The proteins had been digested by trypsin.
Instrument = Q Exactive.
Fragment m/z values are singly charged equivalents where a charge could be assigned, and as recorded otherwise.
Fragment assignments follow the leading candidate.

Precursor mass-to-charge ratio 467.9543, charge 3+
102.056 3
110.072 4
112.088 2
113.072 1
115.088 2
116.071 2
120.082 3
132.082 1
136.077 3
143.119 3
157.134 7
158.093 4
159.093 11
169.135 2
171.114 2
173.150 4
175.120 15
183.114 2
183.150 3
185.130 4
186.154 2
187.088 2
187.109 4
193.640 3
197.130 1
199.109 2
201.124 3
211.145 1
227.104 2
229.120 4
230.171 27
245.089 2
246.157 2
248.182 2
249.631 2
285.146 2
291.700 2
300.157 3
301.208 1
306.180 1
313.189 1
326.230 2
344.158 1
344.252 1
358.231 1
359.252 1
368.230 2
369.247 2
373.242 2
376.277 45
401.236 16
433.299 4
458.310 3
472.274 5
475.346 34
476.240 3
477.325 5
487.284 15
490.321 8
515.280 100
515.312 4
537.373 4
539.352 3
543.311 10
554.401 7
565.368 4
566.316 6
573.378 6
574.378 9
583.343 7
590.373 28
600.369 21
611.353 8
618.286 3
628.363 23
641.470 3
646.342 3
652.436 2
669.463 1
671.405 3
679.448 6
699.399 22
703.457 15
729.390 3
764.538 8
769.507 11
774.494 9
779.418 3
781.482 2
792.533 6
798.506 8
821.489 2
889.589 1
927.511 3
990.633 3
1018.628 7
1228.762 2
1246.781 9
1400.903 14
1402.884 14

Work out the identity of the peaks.
y1 +K[TMT6plex] (376.277) | y2 +V (475.346) | y3 +D (590.373) | y4 +L (703.457) | y5 +A (774.494) | b2 +[TMT6plex]-GN (401.236) | b3 +N (515.280) | b4 +I (628.363) | b5 +A (699.399) | b7 +LD (927.511) | y1-NH3 (359.252) | a2 (373.242) | a3 (487.284) | a4 (600.369) | a5 (671.405) | int(IA-CO) (157.134) | int(IA) (185.130) | int(LD-CO) (201.124) | int(LD) (229.120) | int(ALD) (300.157) | whole tag (230.171)

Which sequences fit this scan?
1) [TMT6plex]-GNNIALDVK[TMT6plex] | 99%